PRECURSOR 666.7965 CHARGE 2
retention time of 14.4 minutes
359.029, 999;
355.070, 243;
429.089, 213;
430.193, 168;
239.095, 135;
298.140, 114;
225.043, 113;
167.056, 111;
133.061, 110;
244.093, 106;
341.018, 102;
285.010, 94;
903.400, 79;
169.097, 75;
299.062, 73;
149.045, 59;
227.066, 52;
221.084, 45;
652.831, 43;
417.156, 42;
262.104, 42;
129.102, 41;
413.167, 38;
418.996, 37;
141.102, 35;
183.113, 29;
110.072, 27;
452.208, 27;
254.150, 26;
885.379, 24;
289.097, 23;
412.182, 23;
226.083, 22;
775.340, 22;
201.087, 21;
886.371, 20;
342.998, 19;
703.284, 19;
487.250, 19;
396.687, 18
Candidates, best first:
* VTASQC(+57.02)QQPAEN | fairly confident, 90%
PTMs: carbamidomethylation on C6
Elemental formula: C52H85N17O22S
Calculated monoisotopic mass: 1331.5776 Da
Mass error: +0.7 ppm
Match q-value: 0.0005
Source protein: Adenylyl cyclase-associated protein 1 (CAP1, Q01518)
Position in protein: 88-99
Organism: Homo sapiens
Measured neutral mass: 1331.578 Da
Peak assignments: 133.061 is y1, 183.113 is b2-H2O, 244.093 is y2-H2O, 254.150 is b3-H2O, 262.104 is y2, 298.140 is int(PAE), 412.182 is y4-H2O, 413.167 is y4-NH3, 417.156 is int(QC(+57.02)Q), 430.193 is y4, 487.250 is b5, 775.340 is b7, 886.371 is b8-NH3, 903.400 is b8

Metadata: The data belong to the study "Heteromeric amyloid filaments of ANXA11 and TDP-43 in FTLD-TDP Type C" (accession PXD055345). Species of origin: Homo sapiens. Sample conditions: material: prefrontal cortex, sarkosyl-insoluble filament extract; clinical group: FTLD-TDP type C; extract: sarkosyl-insoluble, chymotrypsin digest; fraction: 1. The digesting enzyme was chymotrypsin. How were the spectra acquired? On Q Exactive Plus, using HCD.